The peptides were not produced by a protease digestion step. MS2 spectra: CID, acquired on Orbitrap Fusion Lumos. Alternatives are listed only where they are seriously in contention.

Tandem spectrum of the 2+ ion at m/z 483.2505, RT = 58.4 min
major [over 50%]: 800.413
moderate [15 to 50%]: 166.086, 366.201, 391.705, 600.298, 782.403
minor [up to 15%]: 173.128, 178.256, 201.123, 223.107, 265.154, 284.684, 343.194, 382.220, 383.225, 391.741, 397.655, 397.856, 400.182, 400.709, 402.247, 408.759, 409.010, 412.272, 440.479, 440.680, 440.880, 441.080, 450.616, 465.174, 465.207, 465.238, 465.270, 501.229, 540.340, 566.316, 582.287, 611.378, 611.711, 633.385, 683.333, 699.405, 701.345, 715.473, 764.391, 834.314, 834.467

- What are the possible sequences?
  SPQSTVTVF, probability 99%

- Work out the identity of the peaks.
  y1 = 166.086; internal-TV-CO = 173.128; internal-TV = 201.123; y2 = 265.154; y3 = 366.201; b4 = 400.182; y4 = 465.270; b5 = 501.229; y5 = 566.316; b6-H2O = 582.287; b6 = 600.298; b7-H2O = 683.333; b7 = 701.345; b8-H2O = 782.403; b8 = 800.413